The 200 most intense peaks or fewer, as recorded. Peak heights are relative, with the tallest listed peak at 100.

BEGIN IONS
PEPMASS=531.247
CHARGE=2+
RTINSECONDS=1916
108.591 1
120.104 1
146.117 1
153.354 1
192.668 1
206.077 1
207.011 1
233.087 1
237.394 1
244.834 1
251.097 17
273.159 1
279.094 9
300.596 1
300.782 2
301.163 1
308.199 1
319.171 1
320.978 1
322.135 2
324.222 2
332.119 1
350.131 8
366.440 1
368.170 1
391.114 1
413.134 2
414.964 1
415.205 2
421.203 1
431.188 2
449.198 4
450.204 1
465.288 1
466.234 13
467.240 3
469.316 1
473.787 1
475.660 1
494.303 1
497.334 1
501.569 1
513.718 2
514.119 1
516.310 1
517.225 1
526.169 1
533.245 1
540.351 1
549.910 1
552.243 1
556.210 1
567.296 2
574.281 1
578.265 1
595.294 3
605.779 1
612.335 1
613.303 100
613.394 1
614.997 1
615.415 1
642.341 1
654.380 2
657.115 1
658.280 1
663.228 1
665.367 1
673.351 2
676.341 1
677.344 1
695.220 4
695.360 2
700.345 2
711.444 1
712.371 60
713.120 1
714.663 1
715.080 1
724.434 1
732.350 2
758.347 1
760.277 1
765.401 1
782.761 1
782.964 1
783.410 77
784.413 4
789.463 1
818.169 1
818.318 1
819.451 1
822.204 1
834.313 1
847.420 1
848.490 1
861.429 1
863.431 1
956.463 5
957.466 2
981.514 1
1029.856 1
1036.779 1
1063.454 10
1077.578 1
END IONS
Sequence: DYAVFFGSR
How sure: firm, 99%
Modified residues: none; Formula: C50H68N12O14; Calculated monoisotopic mass: 1060.4978 Da; Cleavages seen: 5 of 8; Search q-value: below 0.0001; Source protein: Peroxisomal hydratase-dehydrogenase-epimerase (PDIGIT_LOCUS10163, A0A9W4XTI1); Precursor neutral mass: 1060.479 Da; Residues whose order the peaks leave open: D1-Y2, G7-R9
Explained peaks: 251.097 [a2], 279.094 [b2], 301.163 [y3-18], 319.171 [y3], 322.135 [a3], 332.119 [b3-18], 350.131 [b3], 421.203 [a4], 431.188 [b4-18], 449.198 [b4], 450.204 [b4+i], 466.234 [y4], 467.240 [y4+i], 595.294 [y5-18], 613.303 [y5], 712.371 [y6], 765.401 [y7-18], 783.410 [y7], 784.413 [y7+i]

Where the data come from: Biological source: Periconia digitata. Recorded for this sample: strain: Y3 (CNCM I-4278); material: mycelium. Proteins were cut into peptides with trypsin. What were the spectra measured on? timsTOF Pro.